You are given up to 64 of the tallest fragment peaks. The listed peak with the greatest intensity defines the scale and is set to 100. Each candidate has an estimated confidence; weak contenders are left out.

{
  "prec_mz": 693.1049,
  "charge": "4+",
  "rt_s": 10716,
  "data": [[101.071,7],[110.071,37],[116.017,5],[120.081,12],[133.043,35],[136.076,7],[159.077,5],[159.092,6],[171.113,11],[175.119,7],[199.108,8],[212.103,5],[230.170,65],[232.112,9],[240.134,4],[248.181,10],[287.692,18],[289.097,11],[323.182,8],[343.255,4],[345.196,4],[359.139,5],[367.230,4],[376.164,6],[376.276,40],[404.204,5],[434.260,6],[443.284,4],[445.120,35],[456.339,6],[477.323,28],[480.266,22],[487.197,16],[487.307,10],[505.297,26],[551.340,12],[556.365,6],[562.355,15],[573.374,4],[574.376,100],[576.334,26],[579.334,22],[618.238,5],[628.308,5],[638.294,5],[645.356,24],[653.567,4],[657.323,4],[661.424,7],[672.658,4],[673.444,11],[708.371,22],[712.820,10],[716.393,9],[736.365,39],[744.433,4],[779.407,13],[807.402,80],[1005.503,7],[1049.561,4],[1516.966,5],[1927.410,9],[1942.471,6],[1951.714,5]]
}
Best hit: [TMT6plex]-FGAAC[Carbamidomethyl]APTC[Carbamidomethyl]QMLATGVAC[Carbamidomethyl]VPTK[TMT6plex] 0.90
Modifications: a TMT 6/10/11-plex tag on the N-terminus, carbamidomethylation on C5, carbamidomethylation on C9, carbamidomethylation on C18 and a TMT 6/10/11-plex tag on K22; Theoretical neutral mass: 2768.3888 Da; Precursor mass error: +0.6 ppm; Bonds covered: 10 of 21; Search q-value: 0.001; Protein: Mucin-6 (MUC6, Q6W4X9); Neutral mass: 2768.390 Da; Residues the ladder does not order: F1-G2, P7-T8, C9-C18
Matched peaks:
imm Q 101.071
imm F 120.081
imm C(cam) 133.043
int. TG 159.077
int. VA 171.113
int. PT 199.108
cleaved tag 230.170
y(3)(2+) 287.692
int. C[Carbamidomethyl]Q 289.097
int. PTC[Carbamidomethyl] 359.139
y(1) 376.276
b(2) 434.260
y(2) 477.323
int. PTC[Carbamidomethyl]Q 487.197
b(3) 505.297
y(3)-H2O 556.365
y(3) 574.376
b(4) 576.334
int. PTC[Carbamidomethyl]QM 618.238
y(4) 673.444
a(5) 708.371
b(5) 736.365
a(6) 779.407
b(6) 807.402
b(8) 1005.503

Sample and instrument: Species: Homo sapiens. The digest was prepared with trypsin. Fragmentation by HCD; spectra measured on LTQ Orbitrap Velos.